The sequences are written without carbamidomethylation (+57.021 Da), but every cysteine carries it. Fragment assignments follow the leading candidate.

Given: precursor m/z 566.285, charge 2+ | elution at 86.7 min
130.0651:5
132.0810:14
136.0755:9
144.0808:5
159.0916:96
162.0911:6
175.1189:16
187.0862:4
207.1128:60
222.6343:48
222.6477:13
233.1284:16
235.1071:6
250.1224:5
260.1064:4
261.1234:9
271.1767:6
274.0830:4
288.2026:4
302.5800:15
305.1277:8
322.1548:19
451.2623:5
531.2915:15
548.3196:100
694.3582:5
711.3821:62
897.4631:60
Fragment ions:
175.1189,y1 +R
288.2026,y2 +I
451.2623,y3 +Y
548.3196,y4 +P
711.3821,y5 +Y
897.4631,y6 +W
235.1071,b2 +SF
271.1767,y2-NH3
531.2915,y4-NH3
694.3582,y5-NH3
207.1128,a2
233.1284,int(YP-CO)
261.1234,int(YP)
136.0755,immonium Y
159.0916,immonium W
Peptide: SFWYPYIR
Estimated confidence: very strong, 99%
PTMs: none
Formula: C58H74N12O12
Monoisotopic mass: 1130.5549 Da
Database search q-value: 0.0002
Source protein: Rubisco LSMT substrate-binding domain-containing protein (KK1_034196, A0A151RP58)
Protein positions: 161-168
Species: Cajanus cajan
Residues whose order the peaks leave open: S1-F2

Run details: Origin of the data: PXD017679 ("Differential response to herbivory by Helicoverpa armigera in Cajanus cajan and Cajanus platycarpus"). Source species: Cajanus cajan. The sample: material: leaf. Enzyme used for proteolysis: trypsin. Mass spectrometer used: Q Exactive HF.